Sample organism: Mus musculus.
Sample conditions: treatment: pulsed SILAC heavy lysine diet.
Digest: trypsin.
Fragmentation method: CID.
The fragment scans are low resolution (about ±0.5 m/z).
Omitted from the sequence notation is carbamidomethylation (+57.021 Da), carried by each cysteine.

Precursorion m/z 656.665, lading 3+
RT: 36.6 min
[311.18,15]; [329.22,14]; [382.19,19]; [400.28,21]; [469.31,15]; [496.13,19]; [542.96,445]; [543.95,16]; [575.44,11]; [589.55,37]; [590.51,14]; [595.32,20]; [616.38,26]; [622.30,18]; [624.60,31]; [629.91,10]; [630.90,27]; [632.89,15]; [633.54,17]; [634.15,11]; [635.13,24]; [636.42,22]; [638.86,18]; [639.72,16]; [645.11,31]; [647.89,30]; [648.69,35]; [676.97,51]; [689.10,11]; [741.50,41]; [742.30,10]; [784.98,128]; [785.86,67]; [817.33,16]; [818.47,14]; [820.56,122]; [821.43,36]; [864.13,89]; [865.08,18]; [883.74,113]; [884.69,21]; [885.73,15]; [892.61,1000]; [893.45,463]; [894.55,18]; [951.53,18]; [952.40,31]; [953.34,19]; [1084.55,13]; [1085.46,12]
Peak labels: y11++ at 648.69 | y12++ +G at 676.97 | y13++ +E at 741.50 | y14++ +S at 784.98 | y15++ +A at 820.56 | y16++ +S at 864.13 | y17++ +G at 892.61 | b5 at 400.28 | b7 +SE at 616.38 | y17-H2O++ or y17-NH3++ at 883.74
Best candidate: AIGSASEGAQSSLQEVYHK(+6.02)
Estimated confidence: very likely, 90%
Modifications: a heavy SILAC label on K19
Molecular formula: C77[13C]6H132N24O31
Cleavages seen: 7 of 18
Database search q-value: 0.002
Source protein: Proteasome subunit alpha type-5 (Psma5, Q9Z2U1)